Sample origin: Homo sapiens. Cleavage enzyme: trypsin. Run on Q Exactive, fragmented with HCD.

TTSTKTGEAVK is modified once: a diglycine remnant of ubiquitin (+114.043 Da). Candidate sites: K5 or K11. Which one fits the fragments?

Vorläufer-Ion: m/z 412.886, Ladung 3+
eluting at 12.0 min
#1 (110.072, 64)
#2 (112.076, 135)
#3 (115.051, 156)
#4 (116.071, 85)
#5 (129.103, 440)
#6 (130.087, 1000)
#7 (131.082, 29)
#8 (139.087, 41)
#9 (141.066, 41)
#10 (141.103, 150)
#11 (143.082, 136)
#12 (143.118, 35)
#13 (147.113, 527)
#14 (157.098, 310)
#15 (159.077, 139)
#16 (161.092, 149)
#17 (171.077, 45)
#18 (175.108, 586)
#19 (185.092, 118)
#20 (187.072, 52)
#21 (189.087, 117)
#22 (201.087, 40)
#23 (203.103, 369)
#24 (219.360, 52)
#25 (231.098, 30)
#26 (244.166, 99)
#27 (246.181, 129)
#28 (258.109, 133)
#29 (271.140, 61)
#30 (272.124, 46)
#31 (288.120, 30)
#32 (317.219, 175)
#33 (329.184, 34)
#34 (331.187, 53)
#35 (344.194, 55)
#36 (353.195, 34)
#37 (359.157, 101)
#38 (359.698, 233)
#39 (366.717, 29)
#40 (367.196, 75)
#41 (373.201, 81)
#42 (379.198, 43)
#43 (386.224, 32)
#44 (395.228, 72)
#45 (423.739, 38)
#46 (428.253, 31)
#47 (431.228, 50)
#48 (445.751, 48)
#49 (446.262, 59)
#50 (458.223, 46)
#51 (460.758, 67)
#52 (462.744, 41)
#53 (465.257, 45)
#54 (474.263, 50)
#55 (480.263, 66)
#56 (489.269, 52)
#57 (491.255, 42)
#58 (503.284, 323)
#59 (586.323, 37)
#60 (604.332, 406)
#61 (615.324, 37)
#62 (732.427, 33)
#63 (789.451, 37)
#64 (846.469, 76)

Localized to K5: TTSTK[+114.0429]TGEAVK. What is seen for y1 at 147.113, y5 at 503.284 and y6 at 604.332 fits K5 and does not fit K11.

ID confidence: 0.99
What each peak is: y1-18 = 129.103, y1-17 = 130.087, int(TG-28) = 131.082, int(TG-18) = 141.066, y1 = 147.113, int(TG) = 159.077, int(TS-28) = 161.092, int(TS-18) = 171.077, a2 = 175.108, b2-18 = 185.092, int(GE) = 187.072, int(TS) = 189.087, int(EA) = 201.087, b2 = 203.103, y2 = 246.181, int(GEA) = 258.109, b3-18 = 272.124, int(TGE) = 288.120, y3 = 317.219, int(TK[+114.0429]) = 344.194, int(TGEA) = 359.157, y7^2 = 423.739, y4-18 = 428.253, int(STK[+114.0429]) = 431.228, y4 = 446.262, y8-18^2 = 465.257, y8^2 = 474.263, y5 = 503.284, y6-18 = 586.323, y6 = 604.332, y7 = 846.469